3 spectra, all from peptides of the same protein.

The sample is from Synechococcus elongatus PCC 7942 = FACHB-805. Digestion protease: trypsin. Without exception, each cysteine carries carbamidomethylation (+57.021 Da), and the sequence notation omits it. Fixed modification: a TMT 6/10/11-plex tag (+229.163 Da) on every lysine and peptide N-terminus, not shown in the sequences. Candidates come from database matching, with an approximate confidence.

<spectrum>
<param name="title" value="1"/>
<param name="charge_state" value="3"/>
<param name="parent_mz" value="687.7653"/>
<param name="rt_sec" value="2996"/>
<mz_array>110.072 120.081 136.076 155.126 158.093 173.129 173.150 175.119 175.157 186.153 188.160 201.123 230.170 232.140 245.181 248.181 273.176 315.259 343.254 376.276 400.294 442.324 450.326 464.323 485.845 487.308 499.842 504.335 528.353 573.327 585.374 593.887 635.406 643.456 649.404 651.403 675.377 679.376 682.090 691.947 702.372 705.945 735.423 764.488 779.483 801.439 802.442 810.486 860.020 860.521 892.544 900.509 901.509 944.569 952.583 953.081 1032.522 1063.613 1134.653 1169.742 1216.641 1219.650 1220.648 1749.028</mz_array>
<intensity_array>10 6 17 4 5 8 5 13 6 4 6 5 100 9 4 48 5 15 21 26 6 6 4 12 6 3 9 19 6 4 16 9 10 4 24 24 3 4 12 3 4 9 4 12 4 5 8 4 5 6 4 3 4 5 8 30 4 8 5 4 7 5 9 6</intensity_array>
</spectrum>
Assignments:
y1 376.276
y2 504.335
y3 651.403
y4 764.488
y5 892.544
y7 1063.613
y8 1134.653
y10(2+) 810.486
y11(2+) 860.020
b1 343.254
b2 442.324
b3(2+) 400.294
b4(2+) 464.323
b5(2+) 499.842
b6(2+) 528.353
b7 1169.742
b7(2+) 585.374
b8(2+) 649.404
b9(2+) 705.945
b10(2+) 779.483
y2-17 487.308
a1 315.259
precursor-17(3+) 682.090
F immonium 120.081
intact tag 230.170
y11(2+) isotope 860.521
Top hit: IVKQAGNQLFQK [99%]

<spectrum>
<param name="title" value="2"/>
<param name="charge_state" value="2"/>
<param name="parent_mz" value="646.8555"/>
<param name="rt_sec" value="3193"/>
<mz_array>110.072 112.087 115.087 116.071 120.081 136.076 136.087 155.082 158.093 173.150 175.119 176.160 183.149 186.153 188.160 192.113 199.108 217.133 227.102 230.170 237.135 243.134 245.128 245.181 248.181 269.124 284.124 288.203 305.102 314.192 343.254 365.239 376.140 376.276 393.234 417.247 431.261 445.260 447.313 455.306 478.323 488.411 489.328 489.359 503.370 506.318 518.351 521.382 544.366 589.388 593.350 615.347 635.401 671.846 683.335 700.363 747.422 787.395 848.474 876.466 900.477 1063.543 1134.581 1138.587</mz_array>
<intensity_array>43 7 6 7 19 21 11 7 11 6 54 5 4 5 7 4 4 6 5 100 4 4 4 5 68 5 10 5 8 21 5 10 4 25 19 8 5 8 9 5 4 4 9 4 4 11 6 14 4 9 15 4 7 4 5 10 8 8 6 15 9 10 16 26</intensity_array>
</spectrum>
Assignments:
y1 175.119
y3 417.247
y6 700.363
y7 787.395
y8 900.477
b1 393.234
b2 506.318
b3 593.350
b5 747.422
b6 876.466
y1-17 158.093
y6-17 683.335
a1 365.239
a2 478.323
a6 848.474
PGE internal 284.124
R-17 immonium 112.087
Y immonium 136.076
intact tag 230.170
Top hit: YLSPGELER [99%]

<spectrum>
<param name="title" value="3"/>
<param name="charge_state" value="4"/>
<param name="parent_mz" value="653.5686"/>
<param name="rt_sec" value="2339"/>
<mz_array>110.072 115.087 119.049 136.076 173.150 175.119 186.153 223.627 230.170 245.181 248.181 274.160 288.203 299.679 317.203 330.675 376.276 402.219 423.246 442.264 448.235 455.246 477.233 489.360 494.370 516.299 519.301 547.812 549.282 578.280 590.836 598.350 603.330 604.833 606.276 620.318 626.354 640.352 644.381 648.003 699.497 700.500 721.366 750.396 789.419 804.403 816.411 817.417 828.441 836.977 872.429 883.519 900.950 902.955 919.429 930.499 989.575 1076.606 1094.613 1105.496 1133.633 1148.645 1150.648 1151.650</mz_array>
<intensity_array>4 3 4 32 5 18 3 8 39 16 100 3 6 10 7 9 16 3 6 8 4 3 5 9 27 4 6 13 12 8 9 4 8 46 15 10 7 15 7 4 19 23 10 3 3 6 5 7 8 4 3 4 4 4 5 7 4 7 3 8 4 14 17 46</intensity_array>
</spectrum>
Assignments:
y1 175.119
y2 288.203
y3 448.235
y4 549.282
y5 620.318
y6 721.366
b3 598.350
b3(2+) 299.679
b6 883.519
b6(2+) 442.264
b8(2+) 519.301
b9 1094.613
b9(2+) 547.812
b10(2+) 604.833
b11(2+) 640.352
b13(2+) 750.396
b15(2+) 872.429
y7-64 804.403
y8-64 919.429
y10-64 1105.496
b9-18 1076.606
Y immonium 136.076
intact tag 230.170
Top hit: RPDVVSPGGNAYGEDM(+15.99)TATCLR [99%]

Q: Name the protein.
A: Allophycocyanin alpha chain (apcA, P06112, Synechococcus sp.).

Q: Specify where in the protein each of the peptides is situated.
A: YLSPGELER (17-25), IVKQAGNQLFQK (50-61), RPDVVSPGGNAYGEDMTATCLR (62-83).

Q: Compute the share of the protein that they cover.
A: 43 of 161 residues; coverage 27%.